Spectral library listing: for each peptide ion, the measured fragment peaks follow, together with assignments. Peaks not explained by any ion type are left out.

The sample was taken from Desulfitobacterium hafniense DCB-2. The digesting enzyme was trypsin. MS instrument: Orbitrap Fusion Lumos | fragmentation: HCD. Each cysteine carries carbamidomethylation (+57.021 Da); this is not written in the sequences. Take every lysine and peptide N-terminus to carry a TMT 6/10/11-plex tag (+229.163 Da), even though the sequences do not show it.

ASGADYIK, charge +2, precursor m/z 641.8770
136.076 8 immonium Y
230.171 82 whole tag
273.213 20 a1
301.209 27 b1
331.126 6 int SGAD
360.246 7 a2
376.278 46 y1
388.241 12 b2
445.263 11 b3
488.306 8 a4
489.362 16 y2
516.301 11 b4
631.328 100 b5
632.871 6 precursor-H2O 2+
652.427 49 y3
766.397 9 a6
767.453 9 y4
794.392 41 b6
838.491 5 y5
879.482 7 a7
895.513 10 y6
907.477 22 b7
982.545 24 y7
P(correct): 99%

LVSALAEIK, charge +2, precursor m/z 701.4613
230.171 100 whole tag
315.261 33 a1
343.257 55 b1
376.278 38 y1
414.330 9 a2
442.326 27 b2
489.363 30 y2
501.362 4 a3
511.347 4 b3-H2O
529.358 31 b3
572.400 10 a4
582.385 6 b4-H2O
600.395 33 b4
618.406 18 y3
685.488 5 a5
689.444 20 y4
692.456 4 precursor-H2O 2+
713.480 30 b5
784.517 25 b6
802.528 16 y5
873.565 11 y6
913.561 33 b7
960.598 33 y7
1026.645 13 b8
1059.666 28 y8
P(correct): 99%